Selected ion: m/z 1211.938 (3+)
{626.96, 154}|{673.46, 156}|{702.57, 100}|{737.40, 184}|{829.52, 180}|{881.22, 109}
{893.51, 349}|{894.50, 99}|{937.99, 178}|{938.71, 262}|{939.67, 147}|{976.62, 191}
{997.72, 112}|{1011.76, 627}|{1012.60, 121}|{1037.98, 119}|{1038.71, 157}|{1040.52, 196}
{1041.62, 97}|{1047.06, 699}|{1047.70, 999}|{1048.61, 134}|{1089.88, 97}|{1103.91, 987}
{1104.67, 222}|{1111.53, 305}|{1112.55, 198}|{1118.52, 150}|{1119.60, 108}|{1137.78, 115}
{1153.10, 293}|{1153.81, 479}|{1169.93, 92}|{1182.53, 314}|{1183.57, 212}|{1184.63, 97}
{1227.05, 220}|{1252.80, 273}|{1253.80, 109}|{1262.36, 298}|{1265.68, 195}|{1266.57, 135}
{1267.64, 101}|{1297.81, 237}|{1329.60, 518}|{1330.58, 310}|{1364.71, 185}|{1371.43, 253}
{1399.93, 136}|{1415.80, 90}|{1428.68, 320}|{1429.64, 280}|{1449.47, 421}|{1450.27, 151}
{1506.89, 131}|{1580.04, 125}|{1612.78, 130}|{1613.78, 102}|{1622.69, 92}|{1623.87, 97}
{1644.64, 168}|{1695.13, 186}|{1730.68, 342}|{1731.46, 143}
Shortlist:
1. (itraq8)-SK(itraq8)DVVDYSEENFAIVFAAM(ox)GVNM(ox)ETAR	0.99
Formula: C144[13C]14H249N39[15N]2O52S2
Calculated monoisotopic mass: 3632.7952 Da
Intensity explained: 64%
Bonds covered: 19 of 26
Observed mass: 3632.792 Da
Residues the ladder does not order: S1-V4, S8-E10, N11-F12, N22-M23
Ion assignments:
626.96 → b6²⁺
737.40 → y6
881.22 → b10²⁺
893.51 → y8
894.50 → y8 13C
1011.76 → b12²⁺
1038.71 → b4
1040.52 → y9
1041.62 → y9 13C
1047.06 → b13²⁺
1103.91 → b14²⁺
1111.53 → y10
1112.55 → y10 13C
1137.78 → b5
1153.10 → b15²⁺
1182.53 → y11
1183.57 → y11 13C
1252.80 → b6
1253.80 → b6 13C
1262.36 → b17²⁺
1297.81 → b18²⁺
1329.60 → y12
1330.58 → y12 13C
1371.43 → b19²⁺
1399.93 → b20²⁺
1415.80 → b7
1428.68 → y13
1429.64 → y13 13C
1449.47 → b21²⁺
1580.04 → b23²⁺
1612.78 → y15
1613.78 → y15 13C
1644.64 → b24²⁺
1695.13 → b25²⁺
1730.68 → b26²⁺

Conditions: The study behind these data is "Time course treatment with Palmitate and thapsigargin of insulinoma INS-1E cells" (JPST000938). The sample was prepared from Rattus rattus. Recorded for this sample: material: INS-1E insulinoma cells; strain: INS-1E. Enzyme: trypsin. Recorded with CID fragmentation (instrument: LTQ Orbitrap Velos). Fragment tolerance: 0.5 m/z.